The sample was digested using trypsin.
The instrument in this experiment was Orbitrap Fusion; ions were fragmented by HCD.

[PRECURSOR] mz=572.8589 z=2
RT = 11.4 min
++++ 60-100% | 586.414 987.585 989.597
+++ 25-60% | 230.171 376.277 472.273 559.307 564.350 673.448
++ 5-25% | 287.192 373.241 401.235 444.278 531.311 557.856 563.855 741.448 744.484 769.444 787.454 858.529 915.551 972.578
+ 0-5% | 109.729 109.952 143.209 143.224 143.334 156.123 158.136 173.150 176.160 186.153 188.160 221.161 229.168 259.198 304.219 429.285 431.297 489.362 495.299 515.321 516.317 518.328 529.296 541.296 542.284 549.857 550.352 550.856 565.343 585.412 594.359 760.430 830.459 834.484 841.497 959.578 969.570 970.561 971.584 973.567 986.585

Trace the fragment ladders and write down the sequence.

The neutral mass is 1143.703 Da for the 2+ precursor at m/z 572.8589.

y series | from C-terminus | start H2O + H+ (19.018):
y1 376.277: +357.259 = K(+229.16)
y2 489.362: +113.085 = L/I
y3 586.414: +97.052 = P
y4 673.448: +87.034 = S
y5 744.484: +71.036 = A
y6 858.529: +114.045 = N
Delta (MH+ - last y): 286.18 = G with the terminal +229.16

b ions, from the N-terminus, starting at a proton (1.007):
b1 287.192: +286.185 = G with the terminal +229.16
b2 401.235: +114.043 = N
b3 472.273: +71.038 = A
b4 559.307: +87.034 = S
b6 769.444: +210.137 = a gap consistent with L/I + P
How far from the last b ion to MH+ minus water? 357.26 = K(+229.16)

The peptide in the match is [+229.1629]-GNASPLK[+229.1629], at 1143.702 Da by calculation. The masses do not tell L from I, so that choice is not read from the ladders.

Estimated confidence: 99%
Peak identities: y1 = 376.277; y2 = 489.362; y3 = 586.414; y4 = 673.448; y5 = 744.484; y6 = 858.529; b1 = 287.192; b2 = 401.235; b3 = 472.273; b4 = 559.307; b6 = 769.444; y6-NH3 = 841.497; b4-H2O = 541.296; b4-NH3 = 542.284; a1 = 259.198; a2 = 373.241; a3 = 444.278; a4 = 531.311; a6 = 741.448; p-H2O 2+ = 563.855; p-NH3 2+ = 564.350; intact tag = 230.171